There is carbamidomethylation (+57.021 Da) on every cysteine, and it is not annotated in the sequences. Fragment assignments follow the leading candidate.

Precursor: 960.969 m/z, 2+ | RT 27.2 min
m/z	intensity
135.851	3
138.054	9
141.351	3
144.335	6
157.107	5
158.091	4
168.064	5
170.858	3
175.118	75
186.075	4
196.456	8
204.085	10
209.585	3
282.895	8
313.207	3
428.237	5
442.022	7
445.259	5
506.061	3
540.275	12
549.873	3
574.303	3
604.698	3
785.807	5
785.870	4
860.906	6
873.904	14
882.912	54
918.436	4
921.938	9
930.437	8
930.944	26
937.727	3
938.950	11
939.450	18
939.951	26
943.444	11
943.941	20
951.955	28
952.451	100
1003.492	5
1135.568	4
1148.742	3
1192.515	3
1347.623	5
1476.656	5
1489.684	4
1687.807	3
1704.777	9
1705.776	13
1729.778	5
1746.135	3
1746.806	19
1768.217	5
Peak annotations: y1-H2O = 157.107 | y1-NH3 = 158.091 | y1 = 175.118 | y2-H2O = 313.207 | y3-NH3 = 428.237 | y3 = 445.259 | y4 = 574.303 | b14^2 = 873.904 | y14^2 = 882.912 | y7 = 918.436 | p-H2O^2 = 951.955 | p-NH3^2 = 952.451 | b8 = 1003.492 | b11 = 1347.623 | b12 = 1476.656 | y12 = 1489.684 | b14-NH3 = 1729.778 | b14 = 1746.806
Ranking:
1. RFQNINTENTEENRR (90%)
PTMs: none | Chemical formula: C77H125N29O29 | Monoisotopic mass: 1919.9198 Da | Bonds covered: 6 of 14 | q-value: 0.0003 | From protein: Fructose-bisphosphate aldolase (ALDOA, A0A671VEZ0) | Position in protein: 43-57 | Precursor neutral mass: 1919.923 Da | Order taken from the database: F2-Q3, N4-E8, N9-E11, N13-R14

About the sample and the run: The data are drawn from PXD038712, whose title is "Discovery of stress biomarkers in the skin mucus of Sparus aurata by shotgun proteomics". Organism: Sparus aurata. Experimental condition: material: skin mucus; treatment: hypoxia. Proteolysis: trypsin. Note that the instrument was Q Exactive.